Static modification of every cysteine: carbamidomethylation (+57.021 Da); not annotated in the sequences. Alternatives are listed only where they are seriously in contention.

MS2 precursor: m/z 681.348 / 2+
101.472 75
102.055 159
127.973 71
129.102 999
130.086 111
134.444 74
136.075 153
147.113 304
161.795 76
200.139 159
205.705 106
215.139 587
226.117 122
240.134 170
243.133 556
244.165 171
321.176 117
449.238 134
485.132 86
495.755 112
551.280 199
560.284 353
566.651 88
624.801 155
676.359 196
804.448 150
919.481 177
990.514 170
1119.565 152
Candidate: LEEADKNLQSSK, 0.99
Elemental formula: C56H96N16O23; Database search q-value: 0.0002; Neutral mass: 1360.681 Da; Residues whose order the peaks leave open: N7-L8
Annotated peaks: [(147.113, "y(1)"), (321.176, "y(3)"), (449.238, "y(4)"), (676.359, "y(6)"), (804.448, "y(7)"), (919.481, "y(8)"), (990.514, "y(9)"), (495.755, "y(9)++"), (1119.565, "y(10)"), (560.284, "y(10)++"), (624.801, "y(11)++"), (243.133, "b(2)"), (129.102, "y(1)-H2O"), (130.086, "y(1)-NH3"), (551.280, "y(10)-H2O++"), (215.139, "a(2)"), (102.055, "immonium E")]

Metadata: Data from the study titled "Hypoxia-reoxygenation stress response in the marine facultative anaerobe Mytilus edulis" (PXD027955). The sample material stems from Mytilus edulis. The sample: material: digestive gland mitochondria; extract: phosphoprotein enrichment; treatment: hypoxia-reoxygenation (10 min anoxia, 15 min reoxygenation). Proteins were proteolysed with trypsin. MS instrument: Q Exactive.